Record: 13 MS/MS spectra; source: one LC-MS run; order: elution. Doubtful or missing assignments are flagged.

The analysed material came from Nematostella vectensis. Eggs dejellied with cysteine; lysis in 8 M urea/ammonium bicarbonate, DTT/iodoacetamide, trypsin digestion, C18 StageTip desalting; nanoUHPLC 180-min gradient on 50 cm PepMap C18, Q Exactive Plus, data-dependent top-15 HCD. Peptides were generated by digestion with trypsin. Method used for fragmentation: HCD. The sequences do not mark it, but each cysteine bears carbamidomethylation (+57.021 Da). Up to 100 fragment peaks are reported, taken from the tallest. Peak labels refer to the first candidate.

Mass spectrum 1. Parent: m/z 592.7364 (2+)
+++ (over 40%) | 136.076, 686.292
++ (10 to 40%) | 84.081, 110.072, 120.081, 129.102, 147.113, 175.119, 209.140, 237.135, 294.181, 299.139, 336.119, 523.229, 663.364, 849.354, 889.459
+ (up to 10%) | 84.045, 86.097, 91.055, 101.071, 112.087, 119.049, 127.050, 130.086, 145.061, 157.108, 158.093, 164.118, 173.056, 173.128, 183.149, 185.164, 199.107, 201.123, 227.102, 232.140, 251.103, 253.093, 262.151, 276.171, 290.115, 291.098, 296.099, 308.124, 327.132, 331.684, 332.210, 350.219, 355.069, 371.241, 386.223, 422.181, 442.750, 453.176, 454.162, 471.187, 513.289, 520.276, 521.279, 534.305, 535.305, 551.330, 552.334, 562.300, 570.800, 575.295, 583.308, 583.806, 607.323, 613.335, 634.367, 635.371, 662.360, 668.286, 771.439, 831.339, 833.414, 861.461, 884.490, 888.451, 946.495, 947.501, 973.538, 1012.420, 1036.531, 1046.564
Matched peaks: {"112.087": "imm. R-17", "136.076": "imm. Y", "145.061": "a2", "157.108": "y1-18", "158.093": "y1-17", "173.056": "b2", "175.119": "y1", "262.151": "y2", "308.124": "a3", "336.119": "b3", "422.181": "y3", "523.229": "y4", "668.286": "y5-18", "686.292": "y5", "831.339": "y6-18", "849.354": "y6", "1012.420": "y7"}
Proposed peptides:
1. GDYYYTCSR [moderate, 75%]
2. something unlisted [very low, 25%]

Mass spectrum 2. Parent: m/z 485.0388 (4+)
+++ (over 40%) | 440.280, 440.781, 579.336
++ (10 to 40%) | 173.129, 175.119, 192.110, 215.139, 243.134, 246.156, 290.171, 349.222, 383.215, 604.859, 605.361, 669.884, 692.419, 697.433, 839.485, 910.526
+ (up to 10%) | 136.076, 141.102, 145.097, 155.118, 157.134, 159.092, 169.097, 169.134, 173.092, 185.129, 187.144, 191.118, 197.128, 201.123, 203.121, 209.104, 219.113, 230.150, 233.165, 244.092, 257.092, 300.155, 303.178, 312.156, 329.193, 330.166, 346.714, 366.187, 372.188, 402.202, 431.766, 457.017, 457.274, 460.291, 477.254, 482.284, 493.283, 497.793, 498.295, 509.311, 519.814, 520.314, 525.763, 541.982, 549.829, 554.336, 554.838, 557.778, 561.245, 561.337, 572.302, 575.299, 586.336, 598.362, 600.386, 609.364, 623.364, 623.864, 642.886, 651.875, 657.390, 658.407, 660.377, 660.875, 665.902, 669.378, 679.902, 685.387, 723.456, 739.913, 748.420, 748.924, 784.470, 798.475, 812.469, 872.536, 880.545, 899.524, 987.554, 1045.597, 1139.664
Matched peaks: {"173.129": "a2", "175.119": "y1", "192.110": "y3^2", "201.123": "b2", "246.156": "y2", "290.171": "y5^2", "312.156": "internal-N(+0.98)IT-18", "330.166": "internal-N(+0.98)IT", "346.714": "y6^2", "366.187": "y3-17", "372.188": "internal-KQN(+0.98)", "383.215": "y3", "457.274": "internal-SIKQ", "460.291": "internal-KAFL", "482.284": "y4", "519.814": "y9^2", "541.982": "y14^3", "549.829": "b10^2", "561.337": "y10-18^2", "579.336": "y5", "623.364": "b11^2", "623.864": "b11^2 isotope", "657.390": "a6", "679.902": "b12^2", "685.387": "b6", "692.419": "y6", "739.913": "y13-17^2", "748.420": "y13^2", "798.475": "b7", "812.469": "y14^2", "839.485": "y7", "899.524": "b8", "910.526": "y8", "1139.664": "y10"}
Proposed peptides:
1. ISIKQN(+0.98)ITKAFLPVHAR [low, 60%]
2. ISIKQ(+0.98)NITKAFLPVHAR [low, 40%]

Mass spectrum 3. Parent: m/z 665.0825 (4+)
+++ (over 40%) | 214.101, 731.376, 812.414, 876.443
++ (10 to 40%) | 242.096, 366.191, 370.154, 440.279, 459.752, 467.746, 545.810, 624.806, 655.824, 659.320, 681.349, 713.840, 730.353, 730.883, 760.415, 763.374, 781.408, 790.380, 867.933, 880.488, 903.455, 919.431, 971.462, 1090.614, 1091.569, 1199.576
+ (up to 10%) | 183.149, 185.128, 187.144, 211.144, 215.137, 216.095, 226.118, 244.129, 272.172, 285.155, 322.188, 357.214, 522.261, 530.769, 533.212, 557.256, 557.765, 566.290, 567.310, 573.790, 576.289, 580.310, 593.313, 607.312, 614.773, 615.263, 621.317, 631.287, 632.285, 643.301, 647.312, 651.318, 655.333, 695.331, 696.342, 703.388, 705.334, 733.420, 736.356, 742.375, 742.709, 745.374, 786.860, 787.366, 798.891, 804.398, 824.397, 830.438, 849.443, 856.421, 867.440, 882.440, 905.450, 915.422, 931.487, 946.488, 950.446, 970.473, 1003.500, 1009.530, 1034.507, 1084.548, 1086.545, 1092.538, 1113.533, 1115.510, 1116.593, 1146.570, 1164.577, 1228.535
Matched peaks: {"522.261": "b9-17^2", "530.769": "b9^2", "557.256": "y9^2", "566.290": "b10^2", "576.289": "y4", "607.312": "b11-17^2", "614.773": "y10^2", "703.388": "b6", "705.334": "y5", "713.840": "y12^2", "760.415": "b7", "763.374": "y13^2", "790.380": "y14-17^2", "798.891": "y14^2", "804.398": "y6", "919.431": "y7", "946.488": "b8", "1228.535": "y10"}
Proposed peptides:
1. KRAEAFGWNAVVVDGHDVEQICR at M+1 [very high, 99%]

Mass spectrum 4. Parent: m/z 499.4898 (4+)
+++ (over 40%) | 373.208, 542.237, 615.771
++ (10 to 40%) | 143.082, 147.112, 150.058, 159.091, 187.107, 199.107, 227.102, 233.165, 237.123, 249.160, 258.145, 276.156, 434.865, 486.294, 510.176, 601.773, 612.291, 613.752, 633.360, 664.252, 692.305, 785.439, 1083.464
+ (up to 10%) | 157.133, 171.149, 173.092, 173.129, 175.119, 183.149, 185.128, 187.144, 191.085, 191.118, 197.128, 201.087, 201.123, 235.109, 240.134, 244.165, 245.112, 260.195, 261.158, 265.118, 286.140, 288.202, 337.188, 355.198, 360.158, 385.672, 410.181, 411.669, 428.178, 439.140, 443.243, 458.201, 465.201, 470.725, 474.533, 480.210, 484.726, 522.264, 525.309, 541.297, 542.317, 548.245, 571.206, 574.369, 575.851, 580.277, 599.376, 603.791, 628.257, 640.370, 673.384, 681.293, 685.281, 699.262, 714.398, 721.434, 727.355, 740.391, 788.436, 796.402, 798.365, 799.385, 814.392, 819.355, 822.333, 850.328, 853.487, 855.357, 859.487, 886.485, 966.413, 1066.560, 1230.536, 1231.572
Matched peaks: {"147.112": "y1", "187.107": "y3^2", "199.107": "internal-PE-28", "227.102": "internal-PE", "233.165": "internal-FI-28", "237.123": "a2", "258.145": "y2-18", "261.158": "internal-FI", "265.118": "b2", "276.156": "y2", "286.140": "internal-GLD", "355.198": "y3-18", "373.208": "y3", "428.178": "b7^2", "484.726": "b8^2", "486.294": "y4", "542.237": "b9^2", "615.771": "b10^2", "633.360": "y5", "681.293": "b11^2", "699.262": "b5", "855.357": "b7", "1083.464": "b9", "1230.536": "b10"}
Proposed peptides:
1. TYCHHVGLDFMFIPEK at M+1 [very high, 99%]

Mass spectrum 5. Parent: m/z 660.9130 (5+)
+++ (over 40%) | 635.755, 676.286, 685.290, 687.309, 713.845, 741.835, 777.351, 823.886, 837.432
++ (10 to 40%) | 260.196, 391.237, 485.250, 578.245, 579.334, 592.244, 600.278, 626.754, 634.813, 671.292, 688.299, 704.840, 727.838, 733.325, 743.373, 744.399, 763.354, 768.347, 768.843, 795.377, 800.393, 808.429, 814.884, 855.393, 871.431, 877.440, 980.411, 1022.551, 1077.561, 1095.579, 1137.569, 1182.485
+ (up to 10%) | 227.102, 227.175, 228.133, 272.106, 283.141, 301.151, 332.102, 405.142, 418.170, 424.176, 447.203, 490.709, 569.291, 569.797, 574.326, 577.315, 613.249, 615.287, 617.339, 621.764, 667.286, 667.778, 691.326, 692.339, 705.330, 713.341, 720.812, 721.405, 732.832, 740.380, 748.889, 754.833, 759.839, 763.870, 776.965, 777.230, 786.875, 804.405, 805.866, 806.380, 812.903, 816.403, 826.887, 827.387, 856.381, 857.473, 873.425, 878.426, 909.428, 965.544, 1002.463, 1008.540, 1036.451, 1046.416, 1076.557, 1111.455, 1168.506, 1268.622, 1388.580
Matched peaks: {"228.133": "internal-AVG", "260.196": "y2", "301.151": "internal-DGK", "332.102": "b3", "391.237": "y3", "405.142": "internal-GTMD", "424.176": "b11^3", "447.203": "internal-PYW", "569.291": "y9^2", "569.797": "y9^2 isotope", "577.315": "y4", "578.245": "internal-PYWM", "592.244": "b10^2", "626.754": "b11-18^2", "634.813": "y10^2", "635.755": "b11^2", "676.286": "b12-18^2", "685.290": "b12^2", "691.326": "internal-PYWMI", "704.840": "y12-18^2", "705.330": "y12-17^2", "713.845": "y12^2", "732.832": "b13-18^2", "733.325": "b13-17^2", "740.380": "y5", "741.835": "b13^2", "768.347": "b14-18^2", "768.843": "b14-17^2", "777.351": "b14^2", "795.377": "y13^2", "814.884": "y14-18^2", "823.886": "y14^2", "826.887": "b15^2", "827.387": "b15^2 isotope", "837.432": "y6", "855.393": "b16^2", "873.425": "y15^2", "1022.551": "y8", "1046.416": "b9", "1137.569": "y9", "1268.622": "y10"}
Proposed peptides:
1. CGNKNEDLDHSVLAVGYGTMDGKPYWMIK at M+2 [very high, 99%]

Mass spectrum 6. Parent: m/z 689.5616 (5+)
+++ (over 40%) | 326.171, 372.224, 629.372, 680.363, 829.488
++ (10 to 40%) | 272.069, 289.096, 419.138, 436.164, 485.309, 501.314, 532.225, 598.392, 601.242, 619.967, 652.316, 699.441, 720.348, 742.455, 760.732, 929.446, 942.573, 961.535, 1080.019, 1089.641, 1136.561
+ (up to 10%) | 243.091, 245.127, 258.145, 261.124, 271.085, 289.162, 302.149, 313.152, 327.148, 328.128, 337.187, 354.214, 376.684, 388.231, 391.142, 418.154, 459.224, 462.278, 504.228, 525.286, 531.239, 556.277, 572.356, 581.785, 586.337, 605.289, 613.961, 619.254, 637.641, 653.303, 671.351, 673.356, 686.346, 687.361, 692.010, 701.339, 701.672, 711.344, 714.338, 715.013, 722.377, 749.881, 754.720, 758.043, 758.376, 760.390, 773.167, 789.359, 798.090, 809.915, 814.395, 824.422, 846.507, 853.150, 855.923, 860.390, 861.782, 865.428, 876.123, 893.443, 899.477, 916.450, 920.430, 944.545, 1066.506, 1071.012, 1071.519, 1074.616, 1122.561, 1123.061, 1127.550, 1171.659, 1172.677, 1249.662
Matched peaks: {"245.127": "internal-PF", "258.145": "y2-17", "261.124": "b2", "302.149": "internal-PFG", "326.171": "internal-PLD", "354.214": "y3-18", "372.224": "y3", "485.309": "y4", "586.337": "y10^2", "598.392": "y5", "619.967": "b16^3", "652.316": "b17^3", "699.441": "y6", "701.339": "b18^3", "701.672": "b18^3 isotope", "720.348": "b19^3", "749.881": "b13^2", "758.043": "b20^3", "758.376": "b20^3 isotope", "814.395": "b14^2", "829.488": "y7-17", "846.507": "y7", "855.923": "b15-18^2", "893.443": "b8-17", "929.446": "b16^2", "961.535": "y8", "1071.012": "b19-18^2", "1071.519": "b19-18^2 isotope", "1074.616": "y9", "1080.019": "b19^2", "1127.550": "b20-18^2", "1136.561": "b20^2"}
Proposed peptides:
1. YPIHTGLQHSNIHETEPFGLPLDFTLLPQK at M+1 [very high, 99%]

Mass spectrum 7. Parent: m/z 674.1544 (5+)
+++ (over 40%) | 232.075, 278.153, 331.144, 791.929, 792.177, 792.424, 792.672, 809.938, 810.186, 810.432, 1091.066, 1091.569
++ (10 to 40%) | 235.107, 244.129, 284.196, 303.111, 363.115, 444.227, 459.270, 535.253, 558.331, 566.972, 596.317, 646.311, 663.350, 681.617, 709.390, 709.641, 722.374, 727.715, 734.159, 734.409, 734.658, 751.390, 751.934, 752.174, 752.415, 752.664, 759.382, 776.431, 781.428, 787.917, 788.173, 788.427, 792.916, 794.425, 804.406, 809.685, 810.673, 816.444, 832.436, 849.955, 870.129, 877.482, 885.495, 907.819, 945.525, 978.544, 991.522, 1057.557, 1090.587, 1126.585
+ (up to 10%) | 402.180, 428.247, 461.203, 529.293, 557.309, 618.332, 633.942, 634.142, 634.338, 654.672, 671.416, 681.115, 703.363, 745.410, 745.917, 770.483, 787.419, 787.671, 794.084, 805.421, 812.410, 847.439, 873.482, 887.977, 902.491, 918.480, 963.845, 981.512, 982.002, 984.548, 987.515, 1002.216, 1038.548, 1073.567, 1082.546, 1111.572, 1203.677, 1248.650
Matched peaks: {"278.153": "y2", "284.196": "internal-AVL", "303.111": "internal-ACA", "331.144": "internal-CAV", "363.115": "b3", "402.180": "internal-ACAV", "428.247": "internal-LDKA", "444.227": "internal-CAVL", "535.253": "y4", "566.972": "y14^3", "646.311": "b6", "727.715": "y18^3", "751.390": "y19^3", "759.382": "b7", "776.431": "y6", "781.428": "y13^2", "794.084": "y20^3", "794.425": "y20^3 isotope", "832.436": "y21^3", "849.955": "y14^2", "870.129": "y22^3", "877.482": "y7", "907.819": "y23^3", "918.480": "y15^2", "945.525": "y24^3", "978.544": "y25^3", "987.515": "b9", "991.522": "y8", "1002.216": "y26^3", "1073.567": "y9-17", "1082.546": "b19^2", "1090.587": "y9", "1091.066": "y18^2", "1091.569": "y18^2 isotope", "1126.585": "y19^2", "1203.677": "y10"}
Proposed peptides:
1. MACAVLLLDKAPTFHHMQVLVNTVK(+14.02)QEMK [low, 60%]
2. something unlisted [low, 40%]

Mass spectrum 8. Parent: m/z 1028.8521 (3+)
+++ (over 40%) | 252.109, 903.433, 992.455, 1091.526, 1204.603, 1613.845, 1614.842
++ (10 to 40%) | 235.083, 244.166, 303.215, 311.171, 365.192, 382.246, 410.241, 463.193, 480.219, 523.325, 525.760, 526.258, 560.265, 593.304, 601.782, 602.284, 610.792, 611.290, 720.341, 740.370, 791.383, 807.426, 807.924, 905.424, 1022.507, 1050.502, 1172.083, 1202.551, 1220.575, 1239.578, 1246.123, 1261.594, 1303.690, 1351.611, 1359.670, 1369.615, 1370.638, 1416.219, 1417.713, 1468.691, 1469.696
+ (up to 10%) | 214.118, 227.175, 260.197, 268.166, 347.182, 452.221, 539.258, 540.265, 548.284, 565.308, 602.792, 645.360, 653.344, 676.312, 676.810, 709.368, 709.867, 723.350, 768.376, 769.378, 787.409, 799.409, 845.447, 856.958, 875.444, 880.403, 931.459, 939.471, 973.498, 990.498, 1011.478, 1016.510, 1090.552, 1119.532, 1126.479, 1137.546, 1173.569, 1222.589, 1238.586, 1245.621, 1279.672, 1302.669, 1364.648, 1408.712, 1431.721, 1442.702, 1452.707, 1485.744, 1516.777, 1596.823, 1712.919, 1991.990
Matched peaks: {"214.118": "internal-VN", "235.083": "b2-17", "252.109": "b2", "303.215": "y2", "311.171": "internal-PVN", "347.182": "b3-18", "365.192": "b3", "410.241": "internal-VPVN", "452.221": "b7^2", "463.193": "b4-17", "480.219": "b4", "523.325": "internal-PVNVL", "525.760": "b8^2", "526.258": "b8^2 isotope", "560.265": "b9-18^2", "565.308": "a5", "593.304": "b5", "610.792": "b10-18^2", "611.290": "b10-17^2", "676.312": "b11-18^2", "676.810": "b11-17^2", "709.368": "y13^2", "709.867": "y13^2 isotope", "720.341": "y6", "723.350": "b6-17", "740.370": "b6", "791.383": "y7", "807.426": "y15^2", "807.924": "y15^2 isotope", "856.958": "y16^2", "875.444": "a7", "903.433": "b7", "905.424": "y8", "939.471": "b16^2", "992.455": "y9", "1016.510": "y19^2", "1022.507": "a8", "1050.502": "b8", "1091.526": "y10", "1119.532": "b9-18", "1137.546": "b9", "1204.603": "y11", "1220.575": "b10-18", "1238.586": "b10", "1303.690": "y12", "1351.611": "b11-18", "1369.615": "b11", "1417.713": "y13", "1468.691": "b12", "1469.696": "b12 isotope", "1516.777": "y14", "1596.823": "y15-17", "1613.845": "y15", "1614.842": "y15 isotope", "1712.919": "y16"}
Proposed peptides:
1. NHLDIFYFSTMVPVNVLVSNAGNMDRK at M+3 [very high, 99%]

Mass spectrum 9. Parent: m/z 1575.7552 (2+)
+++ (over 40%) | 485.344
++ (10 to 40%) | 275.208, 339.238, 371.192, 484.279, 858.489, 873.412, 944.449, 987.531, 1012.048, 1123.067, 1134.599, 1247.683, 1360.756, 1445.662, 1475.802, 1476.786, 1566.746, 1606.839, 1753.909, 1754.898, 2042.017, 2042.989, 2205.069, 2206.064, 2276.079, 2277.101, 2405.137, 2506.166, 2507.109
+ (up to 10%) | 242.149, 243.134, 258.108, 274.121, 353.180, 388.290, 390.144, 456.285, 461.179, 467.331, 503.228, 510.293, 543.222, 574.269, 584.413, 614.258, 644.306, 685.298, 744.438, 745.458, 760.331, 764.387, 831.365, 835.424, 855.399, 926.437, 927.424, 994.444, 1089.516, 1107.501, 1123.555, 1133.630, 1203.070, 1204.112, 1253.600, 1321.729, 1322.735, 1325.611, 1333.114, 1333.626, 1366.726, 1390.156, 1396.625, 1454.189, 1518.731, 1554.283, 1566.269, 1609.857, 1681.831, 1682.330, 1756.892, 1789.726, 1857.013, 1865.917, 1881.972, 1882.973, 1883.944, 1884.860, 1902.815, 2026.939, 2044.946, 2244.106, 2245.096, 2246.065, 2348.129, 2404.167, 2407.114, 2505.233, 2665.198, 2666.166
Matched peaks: {"242.149": "internal-QL", "243.134": "b2", "258.108": "internal-EQ", "274.121": "internal-LC", "275.208": "y2", "339.238": "internal-PLK", "353.180": "b3-18", "371.192": "b3", "388.290": "y3", "390.144": "internal-CTGA", "456.285": "a4", "467.331": "y4-18", "484.279": "b4", "485.344": "y4", "503.228": "internal-QLCT", "584.413": "y5", "644.306": "b5", "744.438": "y6", "855.399": "b8-18", "858.489": "y7", "873.412": "b8", "926.437": "b9-18", "927.424": "b9-17", "944.449": "b9", "987.531": "y8", "1089.516": "b10-18", "1107.501": "b10", "1134.599": "y9", "1203.070": "y20^2", "1247.683": "y10", "1253.600": "y21^2", "1333.626": "y22^2", "1360.756": "y11", "1390.156": "y23^2", "1445.662": "y24-17^2", "1454.189": "y24^2", "1475.802": "y12", "1518.731": "y25^2", "1566.269": "precursor-18^2", "1566.746": "precursor-17^2", "1606.839": "y13", "1753.909": "y14", "1754.898": "y14 isotope", "1789.726": "b15", "1865.917": "y15-17", "1882.973": "y15", "1902.815": "b16", "2042.989": "y16", "2206.064": "y17", "2277.101": "y18", "2348.129": "y19", "2405.137": "y20", "2506.166": "y21", "2666.166": "y22"}
Proposed peptides:
1. IEQLCTGAAYCQ(+0.98)FMDLLFENCVPLKK at M+1 [high, 90%]

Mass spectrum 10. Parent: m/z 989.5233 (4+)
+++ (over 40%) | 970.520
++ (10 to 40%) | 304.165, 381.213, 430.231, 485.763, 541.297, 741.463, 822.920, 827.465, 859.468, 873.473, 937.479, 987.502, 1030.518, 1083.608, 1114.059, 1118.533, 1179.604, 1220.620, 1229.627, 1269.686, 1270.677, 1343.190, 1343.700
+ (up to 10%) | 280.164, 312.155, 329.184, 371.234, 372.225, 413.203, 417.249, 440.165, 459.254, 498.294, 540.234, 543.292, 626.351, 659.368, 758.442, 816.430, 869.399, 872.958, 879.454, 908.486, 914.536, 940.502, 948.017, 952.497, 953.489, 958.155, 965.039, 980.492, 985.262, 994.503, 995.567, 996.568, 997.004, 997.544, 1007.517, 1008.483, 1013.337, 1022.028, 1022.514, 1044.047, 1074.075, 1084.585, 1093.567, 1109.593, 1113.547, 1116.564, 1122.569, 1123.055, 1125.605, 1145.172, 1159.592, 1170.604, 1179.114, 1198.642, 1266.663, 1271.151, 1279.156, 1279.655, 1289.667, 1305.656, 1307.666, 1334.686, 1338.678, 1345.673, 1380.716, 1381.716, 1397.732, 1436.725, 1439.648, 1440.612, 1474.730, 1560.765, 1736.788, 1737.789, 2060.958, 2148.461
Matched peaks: {"312.155": "internal-PDV", "329.184": "internal-TVQ", "413.203": "y4-17", "430.231": "y4", "485.763": "y9^2", "498.294": "internal-PSLTV", "541.297": "y5-17", "626.351": "y11-18^2", "659.368": "y6", "758.442": "y7", "816.430": "b14^2", "872.958": "b15^2", "873.473": "y8", "937.479": "b16^2", "948.017": "y17^2", "952.497": "y9-18", "953.489": "y9-17", "970.520": "y9", "1030.518": "b17^2", "1083.608": "y10", "1113.547": "b19-18^2", "1114.059": "b19-17^2", "1122.569": "b19^2", "1170.604": "b20-17^2", "1179.114": "b20^2", "1220.620": "b21-18^2", "1229.627": "b21^2", "1269.686": "y11", "1279.156": "b22^2", "1279.655": "b22^2 isotope", "1305.656": "b11-17", "1307.666": "y23-18^2", "1334.686": "b23-17^2", "1343.190": "b23^2", "1343.700": "b23^2 isotope", "1380.716": "y12-17", "1381.716": "y12-17 isotope", "1397.732": "y12", "1560.765": "b13"}
Proposed peptides:
1. KNTPFLYDLVMTHALEWPSLTVQWLPDVTKPEGK at M+1 [high, 90%]

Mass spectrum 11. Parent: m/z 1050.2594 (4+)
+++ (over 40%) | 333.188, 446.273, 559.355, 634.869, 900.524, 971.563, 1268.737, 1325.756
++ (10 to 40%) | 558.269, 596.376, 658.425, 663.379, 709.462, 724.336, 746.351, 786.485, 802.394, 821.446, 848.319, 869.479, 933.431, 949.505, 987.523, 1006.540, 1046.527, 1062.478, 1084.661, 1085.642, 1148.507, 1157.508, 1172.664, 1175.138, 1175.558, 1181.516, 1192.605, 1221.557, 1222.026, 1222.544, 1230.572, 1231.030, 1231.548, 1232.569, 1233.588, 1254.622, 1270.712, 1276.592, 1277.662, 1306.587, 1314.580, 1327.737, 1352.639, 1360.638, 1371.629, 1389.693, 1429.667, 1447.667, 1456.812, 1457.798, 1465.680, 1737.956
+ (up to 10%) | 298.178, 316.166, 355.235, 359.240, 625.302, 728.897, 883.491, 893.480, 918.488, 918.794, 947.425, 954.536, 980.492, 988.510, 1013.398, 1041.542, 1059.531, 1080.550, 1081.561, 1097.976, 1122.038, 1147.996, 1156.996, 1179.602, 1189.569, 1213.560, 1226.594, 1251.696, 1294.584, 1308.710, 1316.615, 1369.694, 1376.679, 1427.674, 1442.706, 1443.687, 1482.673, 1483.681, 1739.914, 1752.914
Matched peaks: {"298.178": "internal-PSL", "316.166": "y3-17", "333.188": "y3", "446.273": "y4", "558.269": "b5", "559.355": "y5", "634.869": "y12^2", "658.425": "y6", "663.379": "y13^2", "724.336": "b13^2", "728.897": "y14^2", "786.485": "y7", "802.394": "b7", "869.479": "y17^2", "883.491": "y8-17", "900.524": "y8", "933.431": "b8", "954.536": "y9-17", "971.563": "y9", "1062.478": "b9", "1084.661": "y10", "1097.976": "b20-17^2", "1147.996": "b21-18^2", "1148.507": "b21-18^2 isotope", "1156.996": "b21^2", "1157.508": "b21^2 isotope", "1175.558": "b10", "1222.026": "b22-17^2", "1232.569": "b11", "1251.696": "y12-17", "1268.737": "y12", "1308.710": "y13-17", "1314.580": "b24^2", "1325.756": "y13", "1360.638": "b12", "1429.667": "b13-18", "1447.667": "b13", "1456.812": "y14", "1737.956": "y17"}
Proposed peptides:
1. ATFHTPFMELGQSPEGCSSFTFPAIMGPSLANQVLLASR at M+1 [very high, 99%]

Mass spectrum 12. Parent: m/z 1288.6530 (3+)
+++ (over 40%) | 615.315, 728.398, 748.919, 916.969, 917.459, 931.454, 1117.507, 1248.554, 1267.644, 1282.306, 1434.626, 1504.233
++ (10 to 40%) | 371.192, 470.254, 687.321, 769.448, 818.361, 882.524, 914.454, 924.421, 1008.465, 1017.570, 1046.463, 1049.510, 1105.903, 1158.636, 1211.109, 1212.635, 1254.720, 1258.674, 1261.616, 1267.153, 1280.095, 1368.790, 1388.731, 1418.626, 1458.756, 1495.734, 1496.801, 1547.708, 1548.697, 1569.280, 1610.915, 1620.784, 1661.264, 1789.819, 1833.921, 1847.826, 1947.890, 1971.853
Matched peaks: {"371.192": "internal-LQE", "615.315": "b5", "687.321": "y6", "728.398": "b6", "748.919": "b13^2", "818.361": "y7", "931.454": "y8", "1046.463": "y9", "1117.507": "y10", "1248.554": "y11", "1254.720": "b11", "1282.306": "precursor-17^3", "1434.626": "y12", "1547.708": "y13", "1789.819": "y16", "1947.890": "y18"}
Proposed peptides:
1. LMLQEIKPSTIIEIGTFTGGNALWMADLMMNHGTK at M+2 [moderate, 70%]
2. LMLQEIKPSTIIEIGTFTGGN(+0.98)ALWMADLMMNHGTK at M+1 [very low, 20%]

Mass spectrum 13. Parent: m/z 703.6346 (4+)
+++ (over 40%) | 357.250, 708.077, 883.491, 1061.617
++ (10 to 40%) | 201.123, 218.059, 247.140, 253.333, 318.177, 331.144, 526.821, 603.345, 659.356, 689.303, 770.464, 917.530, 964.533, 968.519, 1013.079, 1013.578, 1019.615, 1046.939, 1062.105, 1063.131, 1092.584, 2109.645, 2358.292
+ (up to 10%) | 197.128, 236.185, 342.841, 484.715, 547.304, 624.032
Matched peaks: {"218.059": "internal-GC", "318.177": "internal-IFG", "331.144": "internal-GCL", "357.250": "y3", "689.303": "b6", "708.077": "y19^3", "770.464": "y7", "917.530": "y8", "1013.079": "y18^2", "1013.578": "y9-17", "1061.617": "y19^2"}
Proposed peptides:
1. ATGCLWPPEILKELGDIFGIKDPLK at M+1 [low, 60%]
2. something unlisted [low, 40%]